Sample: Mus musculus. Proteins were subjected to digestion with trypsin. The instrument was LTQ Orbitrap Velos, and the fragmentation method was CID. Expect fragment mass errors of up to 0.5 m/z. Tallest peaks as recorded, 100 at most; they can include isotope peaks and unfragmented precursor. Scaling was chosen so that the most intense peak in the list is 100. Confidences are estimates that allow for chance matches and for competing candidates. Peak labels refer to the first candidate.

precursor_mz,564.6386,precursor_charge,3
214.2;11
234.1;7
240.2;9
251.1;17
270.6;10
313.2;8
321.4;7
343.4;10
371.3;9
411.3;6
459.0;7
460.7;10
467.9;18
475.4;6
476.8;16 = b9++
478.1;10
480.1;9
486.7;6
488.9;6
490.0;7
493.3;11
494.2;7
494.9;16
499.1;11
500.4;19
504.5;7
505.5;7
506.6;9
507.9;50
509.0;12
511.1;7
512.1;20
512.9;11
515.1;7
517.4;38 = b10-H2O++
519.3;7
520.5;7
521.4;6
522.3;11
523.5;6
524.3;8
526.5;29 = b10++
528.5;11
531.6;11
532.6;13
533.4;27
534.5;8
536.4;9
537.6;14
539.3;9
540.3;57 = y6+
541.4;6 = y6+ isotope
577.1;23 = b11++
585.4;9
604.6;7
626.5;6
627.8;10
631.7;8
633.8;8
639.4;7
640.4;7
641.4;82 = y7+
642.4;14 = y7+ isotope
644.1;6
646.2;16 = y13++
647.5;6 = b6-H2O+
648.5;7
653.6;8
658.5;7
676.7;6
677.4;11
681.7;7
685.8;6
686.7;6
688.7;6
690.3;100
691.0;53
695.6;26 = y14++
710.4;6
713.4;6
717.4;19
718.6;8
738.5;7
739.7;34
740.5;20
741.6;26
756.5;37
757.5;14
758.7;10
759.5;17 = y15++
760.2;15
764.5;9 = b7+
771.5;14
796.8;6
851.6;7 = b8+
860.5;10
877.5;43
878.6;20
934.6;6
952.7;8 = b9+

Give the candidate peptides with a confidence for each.
SSQVR[Label:13C(6)15N(4)]PVSTVTPGSSGK[Label:13C(6)15N(2)]
Estimated confidence: 0.99